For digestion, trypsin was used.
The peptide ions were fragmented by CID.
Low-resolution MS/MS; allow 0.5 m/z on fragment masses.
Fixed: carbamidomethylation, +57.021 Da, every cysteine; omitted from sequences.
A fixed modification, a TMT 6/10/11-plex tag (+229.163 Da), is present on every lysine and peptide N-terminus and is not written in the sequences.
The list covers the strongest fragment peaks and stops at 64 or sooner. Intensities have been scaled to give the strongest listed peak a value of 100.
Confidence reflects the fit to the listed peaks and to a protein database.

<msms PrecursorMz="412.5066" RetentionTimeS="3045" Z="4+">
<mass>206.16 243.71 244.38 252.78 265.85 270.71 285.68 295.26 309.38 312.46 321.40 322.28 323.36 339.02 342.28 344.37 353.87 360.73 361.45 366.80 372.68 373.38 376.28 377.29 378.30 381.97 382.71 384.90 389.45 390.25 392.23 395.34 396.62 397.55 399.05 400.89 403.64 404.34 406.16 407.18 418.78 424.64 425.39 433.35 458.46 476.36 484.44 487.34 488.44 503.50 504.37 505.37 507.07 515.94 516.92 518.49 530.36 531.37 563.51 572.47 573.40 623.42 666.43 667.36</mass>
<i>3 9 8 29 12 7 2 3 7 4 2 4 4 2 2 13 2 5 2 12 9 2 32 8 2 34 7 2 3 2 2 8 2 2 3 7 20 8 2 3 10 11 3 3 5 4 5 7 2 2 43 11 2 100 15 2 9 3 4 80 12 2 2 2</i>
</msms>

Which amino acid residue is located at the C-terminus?
Lysine, i.e. K.

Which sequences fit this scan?
  VNKDDIQK (prob. 98%)

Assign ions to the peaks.
376.28 y1, 504.37 y2, 252.78 y2²⁺, 366.80 y4²⁺, 424.64 y5²⁺, 515.94 b5²⁺, 572.47 b6²⁺, 377.29 y1+i, 505.37 y2+i

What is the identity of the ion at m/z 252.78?
m/z 252.78 is y2²⁺: the last 2 residues (QK), charge 2+.

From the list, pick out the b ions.
b5 and b6.

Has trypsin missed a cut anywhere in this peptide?
Cleavage was missed after K3, for a total of 1.

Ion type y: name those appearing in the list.
y1, y2, y4 and y5.